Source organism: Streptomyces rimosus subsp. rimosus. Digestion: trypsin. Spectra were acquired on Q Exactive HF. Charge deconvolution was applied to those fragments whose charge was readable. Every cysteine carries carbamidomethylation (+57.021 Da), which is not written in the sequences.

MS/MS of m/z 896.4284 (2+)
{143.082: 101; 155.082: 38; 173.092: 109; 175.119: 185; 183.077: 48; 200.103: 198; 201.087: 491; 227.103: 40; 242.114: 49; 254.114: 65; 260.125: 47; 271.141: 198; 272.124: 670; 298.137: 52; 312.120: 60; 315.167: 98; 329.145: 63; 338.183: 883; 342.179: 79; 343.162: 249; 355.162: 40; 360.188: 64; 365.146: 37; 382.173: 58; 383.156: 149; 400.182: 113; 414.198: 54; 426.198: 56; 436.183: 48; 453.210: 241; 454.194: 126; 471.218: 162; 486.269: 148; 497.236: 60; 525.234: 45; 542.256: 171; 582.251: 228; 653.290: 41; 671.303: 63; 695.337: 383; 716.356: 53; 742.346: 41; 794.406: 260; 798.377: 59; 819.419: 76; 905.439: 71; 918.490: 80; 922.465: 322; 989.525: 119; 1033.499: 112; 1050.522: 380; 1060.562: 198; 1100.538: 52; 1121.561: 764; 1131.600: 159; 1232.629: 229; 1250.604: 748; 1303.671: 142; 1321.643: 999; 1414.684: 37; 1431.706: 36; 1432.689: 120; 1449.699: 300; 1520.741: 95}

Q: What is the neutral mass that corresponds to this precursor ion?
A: Multiplying (m/z − 1.00728) by 2 gives a neutral mass of 1790.842 Da.

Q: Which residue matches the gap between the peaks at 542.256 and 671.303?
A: Subtraction gives 129.047, which matches the residue mass of glutamate (E) (129.043).

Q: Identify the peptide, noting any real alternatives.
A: AEAAQAEAQQVLEDYR
Confidence: near certain, 99%
Alternatives: none close

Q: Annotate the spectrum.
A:
175.12 y1
338.18 y2
453.21 y3
582.25 y4
695.34 y5
794.41 y6
922.47 y7
1050.52 y8
1121.56 y9
1250.60 y10
1321.64 y11
1449.70 y12
1520.74 y13
201.09 b2
272.12 b3
343.16 b4
471.22 b5
542.26 b6
671.30 b7
436.18 y3-17
905.44 y7-17
1033.50 y8-17
183.08 b2-18
254.11 b3-18
454.19 b5-17
525.23 b6-17
653.29 b7-18
173.09 a2
315.17 a4
143.08 internal AA
200.10 internal AQ
271.14 internal AAQ
329.15 internal QAE
342.18 internal AAQA
400.18 internal EAAQ

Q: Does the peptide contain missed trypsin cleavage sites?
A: The peptide contains none.